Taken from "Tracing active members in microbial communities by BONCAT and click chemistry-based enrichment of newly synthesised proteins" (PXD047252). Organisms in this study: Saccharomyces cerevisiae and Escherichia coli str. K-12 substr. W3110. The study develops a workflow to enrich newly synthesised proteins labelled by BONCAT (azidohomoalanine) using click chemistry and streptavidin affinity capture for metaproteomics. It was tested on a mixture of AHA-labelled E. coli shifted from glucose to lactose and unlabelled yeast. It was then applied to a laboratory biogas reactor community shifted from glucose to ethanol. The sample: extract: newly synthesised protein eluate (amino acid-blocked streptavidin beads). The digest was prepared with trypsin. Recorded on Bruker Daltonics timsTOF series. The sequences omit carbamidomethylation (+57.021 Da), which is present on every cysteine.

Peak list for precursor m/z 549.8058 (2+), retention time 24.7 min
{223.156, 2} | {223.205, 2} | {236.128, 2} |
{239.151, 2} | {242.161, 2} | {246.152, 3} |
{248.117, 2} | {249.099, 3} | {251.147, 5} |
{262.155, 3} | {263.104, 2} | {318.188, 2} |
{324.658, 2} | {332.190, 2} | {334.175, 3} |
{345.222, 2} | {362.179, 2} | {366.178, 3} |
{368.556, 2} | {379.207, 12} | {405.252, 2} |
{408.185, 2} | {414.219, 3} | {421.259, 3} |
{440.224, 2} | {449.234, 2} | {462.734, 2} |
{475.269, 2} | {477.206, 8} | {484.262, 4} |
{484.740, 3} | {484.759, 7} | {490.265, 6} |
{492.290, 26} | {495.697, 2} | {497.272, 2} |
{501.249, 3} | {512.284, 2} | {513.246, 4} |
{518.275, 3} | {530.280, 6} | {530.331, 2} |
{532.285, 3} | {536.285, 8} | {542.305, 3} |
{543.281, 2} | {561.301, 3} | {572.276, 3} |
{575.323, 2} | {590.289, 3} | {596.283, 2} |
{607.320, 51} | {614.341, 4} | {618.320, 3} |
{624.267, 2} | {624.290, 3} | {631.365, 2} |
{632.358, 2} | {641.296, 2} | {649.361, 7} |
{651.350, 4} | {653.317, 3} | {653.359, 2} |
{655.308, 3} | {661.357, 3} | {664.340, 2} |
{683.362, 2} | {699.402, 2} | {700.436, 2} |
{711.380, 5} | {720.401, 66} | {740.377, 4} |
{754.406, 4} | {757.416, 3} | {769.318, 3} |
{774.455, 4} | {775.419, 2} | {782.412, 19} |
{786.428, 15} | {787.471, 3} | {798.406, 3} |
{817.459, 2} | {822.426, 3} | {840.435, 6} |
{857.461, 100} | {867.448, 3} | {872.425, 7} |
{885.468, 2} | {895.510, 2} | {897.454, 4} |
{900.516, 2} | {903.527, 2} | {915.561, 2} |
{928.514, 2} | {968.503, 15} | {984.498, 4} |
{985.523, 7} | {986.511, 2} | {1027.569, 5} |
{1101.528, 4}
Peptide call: LQHIDFVRA
Probability correct: 0.99
Theoretical neutral mass: 1097.5982 Da | Error: -1.0 ppm | Intensity explained: 54% | Backbone bonds with an ion: 7 of 8 | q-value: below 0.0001 | Protein match: Large ribosomal subunit protein bL25 (rplY, Q8XE69) | Taxon: Escherichia coli | Residues the ladder does not order: R8-A9
Matched peaks:
y2 246.152
y3 345.222
y6 720.401
y7 857.461
y8 985.523
b3 379.207
b4 492.290
b5 607.320
y7-NH3 840.435
y8-NH3 968.503
y8-H2O++ 484.262
b3-NH3 362.179
b4-NH3 475.269
b5-NH3 590.289
int. HI-CO 223.156
int. HI 251.147
int. DF 263.104
int. HID 366.178
int. HIDF 513.246